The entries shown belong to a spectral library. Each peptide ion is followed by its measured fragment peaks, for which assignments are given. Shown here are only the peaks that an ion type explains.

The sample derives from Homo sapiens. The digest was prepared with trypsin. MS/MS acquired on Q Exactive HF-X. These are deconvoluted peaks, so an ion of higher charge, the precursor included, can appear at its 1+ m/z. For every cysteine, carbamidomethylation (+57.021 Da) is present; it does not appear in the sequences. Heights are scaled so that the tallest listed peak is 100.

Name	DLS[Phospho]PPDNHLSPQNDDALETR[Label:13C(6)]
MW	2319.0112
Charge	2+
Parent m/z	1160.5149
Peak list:
2107.009 (6) <y19-H3PO4>
1924.911 (100) <y17>
1906.886 (17) <y17-H2O>
1827.864 (2) <y16>
1615.773 (2) <y14>
1364.678 (4) <y12>
1251.596 (17) <y11>
1164.559 (19) <y10>
1111.530 (22) <precursor-H3PO4 2+>
1058.494 (4) <b10-H3PO4>
971.460 (4) <b9-H3PO4>
914.438 (3) <y16 2+>
710.379 (4) <y6>
595.352 (4) <y5>
282.187 (3) <y2>
//
Est. probability: 0.99

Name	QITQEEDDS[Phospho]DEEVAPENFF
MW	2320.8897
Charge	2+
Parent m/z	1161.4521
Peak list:
1571.631 (13) <b14-H3PO4>
1500.583 (6) <b13-H3PO4>
1499.513 (4) <b12>
729.340 (4) <b6>
724.328 (42) <y6>
712.318 (5) <b6-NH3>
707.308 (7) <y6-NH3>
653.292 (100) <y5>
636.270 (26) <y5-NH3>
635.283 (5) <y5-H2O>
583.273 (8) <b5-NH3>
582.289 (4) <b5-H2O>
488.214 (41) <internal PENF>
454.228 (4) <b4-NH3>
427.197 (6) <y3>
412.183 (8) <internal APEN>
410.171 (3) <y3-NH3>
387.148 (3) <internal QEE>
359.156 (5) <internal TQE>
341.145 (59) <internal PEN>
325.187 (3) <b3-H2O>
313.154 (11) <y2>
298.139 (4) <internal APE>
262.119 (19) <internal NF>
258.110 (4) <internal QE>
244.092 (5) <internal EN>
242.150 (4) <b2>
234.124 (16) <internal NF-CO>
230.114 (4) <internal TQ>
227.103 (23) <internal PE>
214.155 (5) <a2>
//
Est. probability: 0.99

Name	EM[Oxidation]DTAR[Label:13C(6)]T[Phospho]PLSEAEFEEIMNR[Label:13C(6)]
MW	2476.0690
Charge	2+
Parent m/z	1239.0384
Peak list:
2201.021 (4) <y18>
2085.974 (20) <y17>
1987.997 (17) <y17-H3PO4>
1984.928 (5) <y16>
1653.783 (3) <y14-H3PO4>
1570.757 (100) <y13>
1553.729 (4) <y13-NH3>
1552.743 (3) <y13-H2O>
1360.614 (13) <y11>
1273.595 (5) <y10>
1144.546 (12) <y9>
1117.483 (4) <b9>
944.462 (4) <y7>
907.346 (5) <b7>
889.329 (3) <b7-H2O>
843.343 (3) <b7-CH4SO>
809.359 (27) <b7-H3PO4>
726.318 (3) <b6>
668.353 (5) <y5>
539.308 (4) <y4>
//
Est. probability: 0.98